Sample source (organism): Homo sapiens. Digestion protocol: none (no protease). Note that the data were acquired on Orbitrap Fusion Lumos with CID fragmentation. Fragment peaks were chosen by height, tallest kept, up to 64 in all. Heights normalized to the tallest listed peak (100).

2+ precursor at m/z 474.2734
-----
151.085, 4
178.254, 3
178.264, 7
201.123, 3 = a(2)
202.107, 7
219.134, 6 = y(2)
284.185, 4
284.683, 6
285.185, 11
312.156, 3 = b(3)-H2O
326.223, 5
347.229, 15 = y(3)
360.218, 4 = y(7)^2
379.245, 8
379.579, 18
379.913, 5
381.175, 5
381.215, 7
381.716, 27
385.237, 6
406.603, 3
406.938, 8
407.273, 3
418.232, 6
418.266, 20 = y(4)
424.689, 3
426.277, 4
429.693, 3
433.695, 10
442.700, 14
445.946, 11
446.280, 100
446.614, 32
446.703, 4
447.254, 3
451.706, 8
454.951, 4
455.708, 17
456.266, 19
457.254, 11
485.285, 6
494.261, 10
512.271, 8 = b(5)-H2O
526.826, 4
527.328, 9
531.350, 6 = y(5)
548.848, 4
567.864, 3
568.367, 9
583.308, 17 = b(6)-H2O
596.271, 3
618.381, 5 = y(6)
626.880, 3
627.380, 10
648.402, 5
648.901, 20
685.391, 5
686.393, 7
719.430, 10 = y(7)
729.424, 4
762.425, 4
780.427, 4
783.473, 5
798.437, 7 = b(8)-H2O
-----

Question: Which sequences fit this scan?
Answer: EVTSLAKSL
Assignment confidence: firm

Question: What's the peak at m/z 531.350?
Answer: The peak at m/z 531.350 comes from y(5), that is, the last 5 residues (LAKSL), charge 1+.

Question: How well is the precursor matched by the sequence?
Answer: Computed m/z 474.2740, giving -1.3 ppm error.

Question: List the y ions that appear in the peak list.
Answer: y2, y3, y4, y5, y6 and y7.

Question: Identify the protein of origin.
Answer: Transcription elongation factor A protein 1 (TCEA1, P23193), residues 61 to 69.